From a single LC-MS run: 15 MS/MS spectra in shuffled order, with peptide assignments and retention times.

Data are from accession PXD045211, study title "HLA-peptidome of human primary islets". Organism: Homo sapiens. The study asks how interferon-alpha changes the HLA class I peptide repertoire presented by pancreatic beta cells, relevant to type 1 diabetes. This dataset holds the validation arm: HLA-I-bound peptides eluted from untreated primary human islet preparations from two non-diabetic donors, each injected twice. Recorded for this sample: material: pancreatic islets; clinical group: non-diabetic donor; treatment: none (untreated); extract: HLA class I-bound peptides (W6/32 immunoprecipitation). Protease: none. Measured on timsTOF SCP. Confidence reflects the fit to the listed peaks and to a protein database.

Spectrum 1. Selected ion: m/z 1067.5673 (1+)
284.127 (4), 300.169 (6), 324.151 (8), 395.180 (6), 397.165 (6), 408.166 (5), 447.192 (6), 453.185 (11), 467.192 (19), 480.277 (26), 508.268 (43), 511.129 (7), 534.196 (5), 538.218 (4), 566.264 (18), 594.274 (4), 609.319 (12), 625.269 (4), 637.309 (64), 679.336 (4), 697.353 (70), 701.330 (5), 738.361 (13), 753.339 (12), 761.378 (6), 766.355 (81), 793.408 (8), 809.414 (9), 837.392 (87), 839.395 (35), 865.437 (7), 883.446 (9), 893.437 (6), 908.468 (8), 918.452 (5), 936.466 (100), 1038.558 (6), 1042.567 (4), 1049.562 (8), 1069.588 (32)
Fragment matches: 300.169 [internal LW]; 324.151 [internal WH]; 453.185 [internal WHE]; 467.192 [internal HEEA]; 480.277 [a4]; 508.268 [b4]; 609.319 [a5]; 637.309 [b5]; 679.336 [y6-H2O]; 697.353 [y6]; 738.361 [a6]; 766.355 [b6]; 837.392 [b7]; 908.468 [a8]; 918.452 [b8-H2O]; 936.466 [b8]
Ranking: {"ALWHEEAVL": "confident"}
RT (min): 46.1

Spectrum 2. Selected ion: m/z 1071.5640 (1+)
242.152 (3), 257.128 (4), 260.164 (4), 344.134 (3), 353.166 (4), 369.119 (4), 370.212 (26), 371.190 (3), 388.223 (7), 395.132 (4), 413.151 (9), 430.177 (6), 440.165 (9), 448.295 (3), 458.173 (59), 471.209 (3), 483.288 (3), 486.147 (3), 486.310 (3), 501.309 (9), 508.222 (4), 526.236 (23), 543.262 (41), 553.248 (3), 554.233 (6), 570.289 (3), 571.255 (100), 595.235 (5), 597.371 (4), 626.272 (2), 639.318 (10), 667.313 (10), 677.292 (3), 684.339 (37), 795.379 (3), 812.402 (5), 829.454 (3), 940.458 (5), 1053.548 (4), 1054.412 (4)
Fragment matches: 242.152 [y2-H2O]; 257.128 [internal QQ]; 260.164 [y2]; 344.134 [b3]; 370.212 [y3-H2O]; 388.223 [y3]; 430.177 [a4]; 440.165 [b4-H2O]; 458.173 [b4]; 483.288 [y4-H2O]; 501.309 [y4]; 543.262 [a5]; 553.248 [b5-H2O]; 554.233 [b5-NH3]; 571.255 [b5]; 597.371 [y5-NH3]; 667.313 [b6-NH3]; 684.339 [b6]; 795.379 [b7-NH3]; 812.402 [b7]; 940.458 [b8]; 1053.548 [precursor-H2O]
Ranking: {"(-17.03)-QMTNILQQI": "confident"}
RT (min): 73.0

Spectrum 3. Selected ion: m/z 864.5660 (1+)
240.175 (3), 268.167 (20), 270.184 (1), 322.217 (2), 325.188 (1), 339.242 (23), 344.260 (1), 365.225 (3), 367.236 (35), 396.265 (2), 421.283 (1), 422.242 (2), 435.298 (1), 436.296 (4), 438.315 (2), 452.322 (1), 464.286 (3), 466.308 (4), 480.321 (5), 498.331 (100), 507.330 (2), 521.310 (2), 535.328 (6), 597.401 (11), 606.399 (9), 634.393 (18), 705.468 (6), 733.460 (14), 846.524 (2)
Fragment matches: 240.175 [a3]; 268.167 [b3]; 270.184 [internal GLV]; 339.242 [a4]; 344.260 [y3]; 367.236 [b4]; 436.296 [a5]; 464.286 [b5]; 498.331 [y5]; 521.310 [b6]; 597.401 [y6]; 606.399 [a7]; 634.393 [b7]; 705.468 [a8]; 733.460 [b8]
Ranking: {"GPLVPGLVL": "confident"}
RT (min): 69.8

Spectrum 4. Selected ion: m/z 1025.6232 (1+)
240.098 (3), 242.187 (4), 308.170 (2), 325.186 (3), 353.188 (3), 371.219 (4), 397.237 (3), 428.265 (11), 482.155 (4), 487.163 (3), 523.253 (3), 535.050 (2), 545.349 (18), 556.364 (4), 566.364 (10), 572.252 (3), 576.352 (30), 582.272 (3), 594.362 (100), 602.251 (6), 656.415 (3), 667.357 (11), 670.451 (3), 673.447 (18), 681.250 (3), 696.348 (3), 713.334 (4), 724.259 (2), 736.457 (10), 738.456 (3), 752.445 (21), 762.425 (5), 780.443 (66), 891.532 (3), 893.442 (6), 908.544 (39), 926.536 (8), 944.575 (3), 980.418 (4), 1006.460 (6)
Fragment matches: 240.098 [b2]; 242.187 [internal IK]; 325.186 [a3]; 353.188 [b3]; 428.265 [internal KLW]; 545.349 [y4]; 556.364 [internal KLWK]; 566.364 [a5]; 576.352 [b5-H2O]; 594.362 [b5]; 656.415 [y5-NH3]; 673.447 [y5]; 752.445 [a6]; 762.425 [b6-H2O]; 780.443 [b6]; 891.532 [b7-NH3]; 908.544 [b7]
Ranking: {"(-17.03)-QQIKLWKV": "confident"}
RT (min): 47.9

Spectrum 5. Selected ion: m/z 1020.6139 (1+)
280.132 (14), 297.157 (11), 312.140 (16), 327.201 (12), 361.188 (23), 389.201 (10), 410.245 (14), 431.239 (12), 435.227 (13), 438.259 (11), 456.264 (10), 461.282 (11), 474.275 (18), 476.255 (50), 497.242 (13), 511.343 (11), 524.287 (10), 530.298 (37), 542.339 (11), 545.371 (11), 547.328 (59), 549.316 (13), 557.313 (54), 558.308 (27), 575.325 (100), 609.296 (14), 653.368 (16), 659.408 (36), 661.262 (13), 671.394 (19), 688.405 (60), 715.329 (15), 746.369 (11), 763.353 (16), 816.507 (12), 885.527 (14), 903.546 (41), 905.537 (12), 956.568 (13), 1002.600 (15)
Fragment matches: 327.201 [internal NVI]; 361.188 [internal FNV]; 474.275 [internal LFNV]; 476.255 [b4]; 545.371 [y5]; 547.328 [a5]; 557.313 [b5-H2O]; 558.308 [b5-H2O isotope]; 575.325 [b5]; 659.408 [y6]; 688.405 [b6]; 816.507 [b7]; 885.527 [b8-H2O]; 903.546 [b8]; 1002.600 [precursor-H2O]
Ranking: {"TLFNVIKSV": "confident"}
RT (min): 52.1

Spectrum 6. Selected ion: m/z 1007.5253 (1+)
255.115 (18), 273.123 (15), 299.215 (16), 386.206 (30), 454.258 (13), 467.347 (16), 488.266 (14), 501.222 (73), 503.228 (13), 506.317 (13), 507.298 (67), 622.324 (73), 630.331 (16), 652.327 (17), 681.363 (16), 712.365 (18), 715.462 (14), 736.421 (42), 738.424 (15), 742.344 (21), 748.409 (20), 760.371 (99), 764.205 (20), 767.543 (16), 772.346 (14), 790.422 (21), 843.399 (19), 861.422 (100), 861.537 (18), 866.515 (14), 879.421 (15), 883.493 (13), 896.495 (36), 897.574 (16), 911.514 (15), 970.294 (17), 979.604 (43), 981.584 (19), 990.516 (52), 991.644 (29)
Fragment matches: 273.123 [b3]; 386.206 [b4]; 507.298 [y4]; 622.324 [y5]; 760.371 [b7]; 843.399 [b8-H2O]; 861.422 [b8]; 990.516 [precursor-NH3]
Ranking: {"NSAIDKMTK": "confident"}
RT (min): 23.3

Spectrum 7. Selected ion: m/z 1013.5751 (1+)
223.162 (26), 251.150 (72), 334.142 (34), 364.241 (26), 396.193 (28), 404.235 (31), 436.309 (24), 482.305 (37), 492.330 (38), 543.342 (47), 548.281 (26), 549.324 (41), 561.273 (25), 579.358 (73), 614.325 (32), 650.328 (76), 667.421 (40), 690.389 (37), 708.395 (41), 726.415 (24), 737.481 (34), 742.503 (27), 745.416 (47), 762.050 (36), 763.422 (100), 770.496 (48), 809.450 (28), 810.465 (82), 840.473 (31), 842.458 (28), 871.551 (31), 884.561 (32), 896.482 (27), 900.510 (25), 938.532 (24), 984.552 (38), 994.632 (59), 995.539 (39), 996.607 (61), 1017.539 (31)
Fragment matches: 251.150 [b2]; 364.241 [b3]; 492.330 [b4]; 579.358 [b5]; 650.328 [y6]; 690.389 [b6-H2O]; 708.395 [b6]; 745.416 [y7-H2O]; 763.422 [y7]; 809.450 [b7]; 896.482 [b8]; 995.539 [precursor-H2O]
Ranking: {"HLLKSETSV": "confident"}
RT (min): 15.9

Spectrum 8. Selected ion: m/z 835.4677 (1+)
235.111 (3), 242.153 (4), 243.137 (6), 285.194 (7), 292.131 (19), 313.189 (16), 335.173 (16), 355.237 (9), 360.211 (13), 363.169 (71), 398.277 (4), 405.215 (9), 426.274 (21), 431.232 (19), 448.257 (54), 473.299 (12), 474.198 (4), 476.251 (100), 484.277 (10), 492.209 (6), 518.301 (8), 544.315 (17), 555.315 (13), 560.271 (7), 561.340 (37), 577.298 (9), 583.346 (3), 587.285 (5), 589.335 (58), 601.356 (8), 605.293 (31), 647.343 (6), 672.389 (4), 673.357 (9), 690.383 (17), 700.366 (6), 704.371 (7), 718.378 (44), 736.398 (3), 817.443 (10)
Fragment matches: 235.111 [b2]; 242.153 [internal GAI]; 243.137 [internal LE]; 292.131 [b3]; 313.189 [internal AGAI]; 335.173 [a4]; 355.237 [internal GAIL]; 360.211 [y3]; 363.169 [b4]; 448.257 [a5]; 473.299 [y4]; 476.251 [b5]; 561.340 [a6]; 583.346 [y6-H2O]; 589.335 [b6]; 601.356 [y6]; 672.389 [y7]; 690.383 [a7]; 700.366 [b7-H2O]; 718.378 [b7]; 817.443 [precursor-H2O]
Ranking: {"YAGAILEV": "probable", "YAQLLID": "unlikely"}
Different peptides fit this precursor.
RT (min): 52.0

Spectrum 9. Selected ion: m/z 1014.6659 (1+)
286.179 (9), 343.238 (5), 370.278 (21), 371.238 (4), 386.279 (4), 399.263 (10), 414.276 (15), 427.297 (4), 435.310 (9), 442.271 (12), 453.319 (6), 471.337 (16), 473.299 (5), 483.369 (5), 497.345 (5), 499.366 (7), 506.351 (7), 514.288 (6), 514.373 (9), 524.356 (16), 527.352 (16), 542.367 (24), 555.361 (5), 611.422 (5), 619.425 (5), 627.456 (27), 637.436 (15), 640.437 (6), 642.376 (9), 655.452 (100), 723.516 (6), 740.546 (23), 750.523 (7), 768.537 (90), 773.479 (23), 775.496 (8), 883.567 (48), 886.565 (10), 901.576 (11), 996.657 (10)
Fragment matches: 286.179 [internal TAL]; 343.238 [internal LKT]; 399.263 [internal TALL]; 414.276 [internal LKTA]; 453.319 [b4-H2O]; 473.299 [y4]; 514.373 [a5]; 524.356 [b5-H2O]; 542.367 [b5]; 627.456 [a6]; 637.436 [b6-H2O]; 655.452 [b6]; 740.546 [a7]; 750.523 [b7-H2O]; 768.537 [b7]; 773.479 [y7]; 883.567 [b8]; 886.565 [y8]; 996.657 [precursor-H2O]
Ranking: {"KLKTALLDI": "confident"}
RT (min): 39.4

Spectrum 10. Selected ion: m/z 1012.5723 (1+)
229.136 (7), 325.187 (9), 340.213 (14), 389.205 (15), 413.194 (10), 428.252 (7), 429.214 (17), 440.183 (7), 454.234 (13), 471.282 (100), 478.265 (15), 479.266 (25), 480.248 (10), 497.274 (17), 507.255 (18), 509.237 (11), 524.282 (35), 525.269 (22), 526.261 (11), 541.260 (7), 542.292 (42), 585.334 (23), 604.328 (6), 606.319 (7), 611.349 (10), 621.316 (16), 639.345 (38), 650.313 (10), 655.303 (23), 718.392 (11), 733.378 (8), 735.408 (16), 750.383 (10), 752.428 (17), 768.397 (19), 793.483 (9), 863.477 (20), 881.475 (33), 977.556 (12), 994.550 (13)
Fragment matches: 325.187 [internal NPI]; 428.252 [b4]; 429.214 [internal INSN]; 454.234 [internal NPIE]; 471.282 [y4]; 524.282 [b5-H2O]; 525.269 [b5-NH3]; 542.292 [b5]; 585.334 [y5]; 611.349 [a6]; 639.345 [b6]; 735.408 [b7-NH3]; 752.428 [b7]; 768.397 [y7-H2O]; 863.477 [b8-H2O]; 881.475 [b8]; 994.550 [precursor-H2O]
Ranking: {"IINSNPIEL": "confident"}
RT (min): 51.2

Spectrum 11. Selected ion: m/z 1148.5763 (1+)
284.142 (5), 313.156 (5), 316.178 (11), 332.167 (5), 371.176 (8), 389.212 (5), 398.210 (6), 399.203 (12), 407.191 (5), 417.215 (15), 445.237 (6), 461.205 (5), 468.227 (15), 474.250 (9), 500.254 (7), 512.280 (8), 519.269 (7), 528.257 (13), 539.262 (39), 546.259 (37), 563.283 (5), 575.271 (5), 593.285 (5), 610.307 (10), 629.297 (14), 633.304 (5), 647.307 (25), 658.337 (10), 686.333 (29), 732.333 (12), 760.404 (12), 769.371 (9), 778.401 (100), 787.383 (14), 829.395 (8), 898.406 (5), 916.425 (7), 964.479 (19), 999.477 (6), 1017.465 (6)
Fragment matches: 284.142 [internal PW]; 371.176 [b3]; 417.215 [internal PAFT]; 445.237 [y4-H2O]; 468.227 [b4]; 539.262 [b5]; 546.259 [internal PAFTE]; 610.307 [y5]; 647.307 [internal PAFTET]; 658.337 [a6]; 686.333 [b6]; 760.404 [y7-H2O]; 769.371 [b7-H2O]; 778.401 [y7]; 787.383 [b7]; 898.406 [b8-H2O]; 916.425 [b8]; 964.479 [y8]; 999.477 [b9-H2O]; 1017.465 [b9]
Ranking: {"SPWPAFTETI": "confident"}
RT (min): 65.4

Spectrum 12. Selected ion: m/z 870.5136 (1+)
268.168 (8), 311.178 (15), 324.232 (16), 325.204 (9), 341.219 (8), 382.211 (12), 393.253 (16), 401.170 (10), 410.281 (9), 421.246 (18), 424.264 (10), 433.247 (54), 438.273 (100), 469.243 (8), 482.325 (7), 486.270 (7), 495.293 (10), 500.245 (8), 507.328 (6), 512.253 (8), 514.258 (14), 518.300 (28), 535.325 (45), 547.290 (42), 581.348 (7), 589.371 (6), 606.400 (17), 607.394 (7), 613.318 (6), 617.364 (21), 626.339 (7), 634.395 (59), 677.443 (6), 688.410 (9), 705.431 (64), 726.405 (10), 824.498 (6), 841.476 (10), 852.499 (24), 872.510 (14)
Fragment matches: 268.168 [internal PVA]; 311.178 [internal NPV]; 324.232 [b3]; 341.219 [internal LIN]; 382.211 [internal NPVA]; 410.281 [a4]; 421.246 [b4-NH3]; 424.264 [internal INPV]; 433.247 [y4]; 438.273 [b4]; 507.328 [a5]; 518.300 [b5-NH3]; 535.325 [b5]; 547.290 [y5]; 606.400 [a6]; 607.394 [a6 isotope]; 617.364 [b6-NH3]; 634.395 [b6]; 677.443 [a7]; 688.410 [b7-NH3]; 705.431 [b7]; 852.499 [precursor-H2O]
Ranking: {"PLINPVAF": "confident"}
RT (min): 62.4

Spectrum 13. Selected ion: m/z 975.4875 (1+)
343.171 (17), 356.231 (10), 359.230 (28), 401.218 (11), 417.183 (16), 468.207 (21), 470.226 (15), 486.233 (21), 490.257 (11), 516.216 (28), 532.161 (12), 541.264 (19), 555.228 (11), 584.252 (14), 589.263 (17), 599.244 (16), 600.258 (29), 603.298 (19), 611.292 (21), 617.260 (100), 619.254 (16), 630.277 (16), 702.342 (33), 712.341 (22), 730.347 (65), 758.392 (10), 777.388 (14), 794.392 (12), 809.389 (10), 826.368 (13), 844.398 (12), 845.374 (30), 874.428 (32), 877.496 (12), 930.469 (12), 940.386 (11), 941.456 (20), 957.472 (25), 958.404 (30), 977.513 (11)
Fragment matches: 359.230 [y3]; 468.207 [b5-H2O]; 486.233 [b5]; 490.257 [y4]; 516.216 [internal PTEGM]; 589.263 [a6]; 599.244 [b6-H2O]; 617.260 [b6]; 702.342 [a7]; 712.341 [b7-H2O]; 730.347 [b7]; 777.388 [y7]; 826.368 [b8-H2O]; 844.398 [b8]; 874.428 [y8]; 957.472 [precursor-H2O]
Ranking: {"TPTEGMINL": "confident"}
RT (min): 49.6

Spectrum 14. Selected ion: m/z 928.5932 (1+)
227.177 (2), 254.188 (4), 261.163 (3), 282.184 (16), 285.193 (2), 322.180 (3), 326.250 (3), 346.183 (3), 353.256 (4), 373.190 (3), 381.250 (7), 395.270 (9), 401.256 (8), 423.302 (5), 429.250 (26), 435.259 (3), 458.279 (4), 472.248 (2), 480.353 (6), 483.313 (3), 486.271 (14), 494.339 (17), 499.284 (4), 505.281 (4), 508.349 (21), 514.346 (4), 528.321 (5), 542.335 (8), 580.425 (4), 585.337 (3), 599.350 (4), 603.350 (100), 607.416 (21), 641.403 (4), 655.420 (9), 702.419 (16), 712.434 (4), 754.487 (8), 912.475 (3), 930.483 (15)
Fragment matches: 227.177 [b2]; 261.163 [internal IF]; 282.184 [internal PAI]; 322.180 [y3]; 326.250 [b3]; 381.250 [internal IVPA]; 423.302 [b4]; 429.250 [internal PAIF]; 435.259 [y4]; 486.271 [internal PAIFG]; 494.339 [b5]; 603.350 [y6]; 607.416 [b6]; 702.419 [y7]; 754.487 [b7]
Ranking: {"IIVPAIFGV": "confident"}
RT (min): 72.1

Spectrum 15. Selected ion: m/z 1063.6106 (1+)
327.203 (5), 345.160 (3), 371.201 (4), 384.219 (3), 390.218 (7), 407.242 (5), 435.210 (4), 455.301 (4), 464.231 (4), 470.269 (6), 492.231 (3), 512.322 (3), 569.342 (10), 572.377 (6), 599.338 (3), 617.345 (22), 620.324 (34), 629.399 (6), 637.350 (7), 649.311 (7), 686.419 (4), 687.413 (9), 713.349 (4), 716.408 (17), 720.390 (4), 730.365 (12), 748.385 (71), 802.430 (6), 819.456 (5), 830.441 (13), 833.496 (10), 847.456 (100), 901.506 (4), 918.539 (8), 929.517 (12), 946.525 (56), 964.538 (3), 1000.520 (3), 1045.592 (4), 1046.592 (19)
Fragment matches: 327.203 [internal QVV]; 371.201 [internal GGKQ]; 390.218 [internal FGGK]; 435.210 [b4]; 455.301 [internal KQVV]; 464.231 [a5]; 492.231 [b5]; 572.377 [y5]; 620.324 [b6]; 629.399 [y6]; 686.419 [y7]; 720.390 [a7]; 730.365 [b7-H2O]; 748.385 [b7]; 819.456 [a8]; 830.441 [b8-NH3]; 833.496 [y8]; 847.456 [b8]; 918.539 [a9]; 946.525 [b9]; 964.538 [y9]; 1045.592 [precursor-H2O]; 1046.592 [precursor-NH3]
Ranking: {"VMFGGKQVVV": "confident"}
RT (min): 40.9